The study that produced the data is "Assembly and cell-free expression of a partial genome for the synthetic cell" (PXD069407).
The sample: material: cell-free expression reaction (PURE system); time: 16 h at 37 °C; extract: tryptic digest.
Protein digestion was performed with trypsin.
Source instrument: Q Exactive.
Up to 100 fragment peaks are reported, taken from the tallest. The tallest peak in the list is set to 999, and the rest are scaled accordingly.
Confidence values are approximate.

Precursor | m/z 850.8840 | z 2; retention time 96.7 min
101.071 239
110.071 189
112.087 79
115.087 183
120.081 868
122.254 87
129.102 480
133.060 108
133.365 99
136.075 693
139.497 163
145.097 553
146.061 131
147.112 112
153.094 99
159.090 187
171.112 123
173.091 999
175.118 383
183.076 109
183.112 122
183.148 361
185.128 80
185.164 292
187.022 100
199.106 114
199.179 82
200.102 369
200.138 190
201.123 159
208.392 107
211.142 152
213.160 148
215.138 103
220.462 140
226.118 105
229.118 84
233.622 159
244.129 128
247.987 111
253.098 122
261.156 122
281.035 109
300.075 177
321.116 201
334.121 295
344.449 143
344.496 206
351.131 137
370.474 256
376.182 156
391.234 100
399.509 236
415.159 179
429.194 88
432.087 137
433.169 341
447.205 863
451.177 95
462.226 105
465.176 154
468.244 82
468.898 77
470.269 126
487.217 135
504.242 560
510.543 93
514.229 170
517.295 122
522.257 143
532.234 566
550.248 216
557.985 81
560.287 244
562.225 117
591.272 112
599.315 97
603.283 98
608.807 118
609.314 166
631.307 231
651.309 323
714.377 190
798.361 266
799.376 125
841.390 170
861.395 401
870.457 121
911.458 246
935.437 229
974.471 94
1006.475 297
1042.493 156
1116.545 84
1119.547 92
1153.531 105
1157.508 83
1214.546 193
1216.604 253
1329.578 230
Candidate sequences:
* TAAQDGDMIFFGADNK (confidence 99%)
Mass error: +1.3 ppm
Intensity explained: 28%
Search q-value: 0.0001
Source protein: Aspartate--tRNA ligase (aspS, Q8XCI7)
Protein positions: 384-399
Labelled peaks: y1+ (147.112) | y2+ (261.156) | y3+ (376.182) | y5+ (504.242) | y6+ (651.309) | y8+ (911.458) | y9+ (1042.493) | y10+ (1157.508) | y11+ (1214.546) | y12+ (1329.578) | b2+ (173.091) | b3+ (244.129) | b5+ (487.217) | y1-H2O+ (129.102) | b3-H2O+ (226.118) | a2+ (145.097) | Imm-Q (101.071) | Imm-F (120.081)